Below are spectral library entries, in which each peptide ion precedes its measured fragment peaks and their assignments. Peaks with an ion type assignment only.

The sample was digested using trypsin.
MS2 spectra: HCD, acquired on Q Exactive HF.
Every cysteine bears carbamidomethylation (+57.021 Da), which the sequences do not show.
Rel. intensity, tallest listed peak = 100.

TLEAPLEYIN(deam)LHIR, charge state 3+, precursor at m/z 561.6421
* 136.076 / 12 immonium Y
* 175.119 / 10 y1
* 183.149 / 24 internal PL-CO
* 187.144 / 100 a2
* 211.144 / 15 internal PL
* 215.138 / 32 b2
* 243.135 / 5 internal LE
* 340.186 / 26 internal PLE
* 344.181 / 13 b3
* 411.222 / 6 internal LEAP
* 425.263 / 8 y3
* 503.251 / 9 internal PLEY
* 538.344 / 31 y4
* 616.335 / 5 internal PLEYI
* 634.851 / 23 y10^2
* 653.370 / 54 y5
* 731.356 / 5 internal PLEYIN(deam)
* 766.456 / 26 y6
* 929.519 / 38 y7
* 1040.537 / 6 y8-H2O
* 1058.559 / 37 y8
* 1171.651 / 11 y9
ID confidence: 0.99